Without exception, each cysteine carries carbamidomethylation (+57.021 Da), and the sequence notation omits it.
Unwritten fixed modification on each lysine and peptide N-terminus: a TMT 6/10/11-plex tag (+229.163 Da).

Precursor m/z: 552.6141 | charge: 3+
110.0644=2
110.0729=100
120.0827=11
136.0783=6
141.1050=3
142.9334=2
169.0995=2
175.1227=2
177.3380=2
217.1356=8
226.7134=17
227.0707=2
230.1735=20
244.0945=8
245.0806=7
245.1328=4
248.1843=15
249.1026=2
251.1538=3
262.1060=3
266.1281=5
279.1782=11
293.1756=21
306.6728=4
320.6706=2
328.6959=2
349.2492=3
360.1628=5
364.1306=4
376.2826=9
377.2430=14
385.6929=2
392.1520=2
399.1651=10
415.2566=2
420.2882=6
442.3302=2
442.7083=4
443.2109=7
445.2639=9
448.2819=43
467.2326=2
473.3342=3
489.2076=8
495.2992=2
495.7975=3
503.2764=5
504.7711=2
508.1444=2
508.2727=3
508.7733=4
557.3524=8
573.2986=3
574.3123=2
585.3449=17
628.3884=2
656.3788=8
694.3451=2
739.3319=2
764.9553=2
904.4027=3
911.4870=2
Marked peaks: y2 +QD (262.1060) | y3 +H (399.1651) | b1 +F (377.2430) | b2 +A (448.2819) | b3 +H (585.3449) | b3^2 (293.1756) | b4 +A (656.3788) | b4^2 (328.6959) | b7^2 +PFD (508.2727) | y2-H2O (244.0945) | y2-NH3 (245.0806) | a1 (349.2492) | a2 (420.2882) | a3 (557.3524) | a4 (628.3884) | int AP-CO (141.1050) | int AP (169.0995) | int PF-CO (217.1356) | int PF (245.1328) | int IH (251.1538) | int HQ (266.1281) | int PFD (360.1628) | int FDE (392.1520) | int PFDE (489.2076) | imm(H) (110.0729) | imm(F) (120.0827) | whole tag (230.1735)
Likeliest peptide: FAHAPFDEIHQD - secure
Mods: only the fixed ones | Calculated monoisotopic mass: 1654.7943 Da | Error: +15.8 ppm | Matched intensity: 69% | Neutral mass: 1654.820 Da | Residues whose order the peaks leave open: P5-D7, E8-I9, Q11-D12

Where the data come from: This sample is of Arabidopsis thaliana origin. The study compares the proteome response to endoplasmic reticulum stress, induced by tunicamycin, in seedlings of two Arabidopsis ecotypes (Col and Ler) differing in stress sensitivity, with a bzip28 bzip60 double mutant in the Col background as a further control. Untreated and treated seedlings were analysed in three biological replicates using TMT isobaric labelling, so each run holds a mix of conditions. Recorded for this sample: material: whole seedlings. Proteins were digested with trypsin. The fragmentation method was HCD, and the measurements were made on Q Exactive.